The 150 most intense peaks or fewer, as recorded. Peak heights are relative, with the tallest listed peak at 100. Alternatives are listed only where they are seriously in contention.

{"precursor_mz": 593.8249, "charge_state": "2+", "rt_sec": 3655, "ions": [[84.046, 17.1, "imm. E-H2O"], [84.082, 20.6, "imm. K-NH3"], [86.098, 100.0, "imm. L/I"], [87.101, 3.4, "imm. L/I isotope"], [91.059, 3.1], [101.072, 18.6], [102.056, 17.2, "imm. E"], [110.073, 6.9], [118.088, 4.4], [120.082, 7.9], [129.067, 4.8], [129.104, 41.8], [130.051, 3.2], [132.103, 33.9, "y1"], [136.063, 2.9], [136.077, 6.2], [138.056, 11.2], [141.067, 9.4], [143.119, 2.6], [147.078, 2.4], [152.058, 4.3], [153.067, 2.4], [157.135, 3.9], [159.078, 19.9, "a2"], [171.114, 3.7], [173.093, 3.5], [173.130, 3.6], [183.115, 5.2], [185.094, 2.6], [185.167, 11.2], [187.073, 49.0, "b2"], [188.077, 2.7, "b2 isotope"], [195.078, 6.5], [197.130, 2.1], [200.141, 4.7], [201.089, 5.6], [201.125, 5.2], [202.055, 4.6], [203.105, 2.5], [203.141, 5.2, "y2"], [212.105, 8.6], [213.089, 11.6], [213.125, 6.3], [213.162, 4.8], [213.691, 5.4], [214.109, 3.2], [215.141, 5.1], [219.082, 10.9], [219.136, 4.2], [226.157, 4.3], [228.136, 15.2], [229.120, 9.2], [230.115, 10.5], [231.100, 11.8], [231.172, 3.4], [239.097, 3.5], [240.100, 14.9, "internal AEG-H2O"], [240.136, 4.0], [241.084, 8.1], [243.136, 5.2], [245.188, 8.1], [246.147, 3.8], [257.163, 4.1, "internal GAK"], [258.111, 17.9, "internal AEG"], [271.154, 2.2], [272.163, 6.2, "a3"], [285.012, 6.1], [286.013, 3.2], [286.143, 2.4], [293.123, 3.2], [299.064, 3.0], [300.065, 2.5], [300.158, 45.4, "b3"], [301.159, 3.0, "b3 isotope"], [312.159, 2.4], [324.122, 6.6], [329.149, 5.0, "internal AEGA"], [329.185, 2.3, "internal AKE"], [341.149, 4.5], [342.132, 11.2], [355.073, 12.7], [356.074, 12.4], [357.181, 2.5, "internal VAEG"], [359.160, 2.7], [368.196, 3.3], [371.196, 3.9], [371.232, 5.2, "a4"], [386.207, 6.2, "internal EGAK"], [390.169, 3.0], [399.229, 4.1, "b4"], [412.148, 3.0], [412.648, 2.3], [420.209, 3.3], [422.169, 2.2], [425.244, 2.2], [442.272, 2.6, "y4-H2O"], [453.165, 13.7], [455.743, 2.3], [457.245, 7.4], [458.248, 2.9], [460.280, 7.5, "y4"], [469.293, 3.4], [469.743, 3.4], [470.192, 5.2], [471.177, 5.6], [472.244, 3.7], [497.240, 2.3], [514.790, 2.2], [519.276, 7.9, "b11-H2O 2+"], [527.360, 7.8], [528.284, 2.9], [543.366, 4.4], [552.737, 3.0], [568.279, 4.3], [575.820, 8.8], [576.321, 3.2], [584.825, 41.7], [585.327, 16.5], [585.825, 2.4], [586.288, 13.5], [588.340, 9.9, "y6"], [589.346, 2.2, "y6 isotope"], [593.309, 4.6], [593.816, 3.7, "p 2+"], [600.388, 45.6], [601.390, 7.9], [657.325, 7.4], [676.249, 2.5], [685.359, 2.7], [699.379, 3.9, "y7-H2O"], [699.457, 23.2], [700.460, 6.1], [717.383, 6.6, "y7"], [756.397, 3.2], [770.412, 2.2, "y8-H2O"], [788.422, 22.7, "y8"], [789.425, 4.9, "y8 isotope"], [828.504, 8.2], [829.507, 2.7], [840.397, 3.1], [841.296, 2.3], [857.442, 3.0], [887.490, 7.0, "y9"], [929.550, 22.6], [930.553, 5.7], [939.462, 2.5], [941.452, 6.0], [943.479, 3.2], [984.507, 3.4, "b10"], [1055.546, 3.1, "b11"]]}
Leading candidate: GELVAEGAKEAL [confident]
Molecular formula: C51H87N13O19
Precursor error: +9.4 ppm
Intensity explained: 38%
Bonds covered: 8 of 11
Protein's organism: Homo sapiens
Precursor neutral mass: 1185.635 Da
Residues whose order the peaks leave open: G1-E2, G7-A8, K9-E10

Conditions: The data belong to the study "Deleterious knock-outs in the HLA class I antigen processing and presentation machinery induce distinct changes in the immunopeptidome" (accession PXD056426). The material is from Homo sapiens. Sample details: strain: HAP1; material: cultured cells; extract: HLA class I immunopeptides (W6/32 immunoprecipitation). Prep note: protease digestion skipped. Spectra were acquired by HCD fragmentation; the instrument was Q Exactive HF.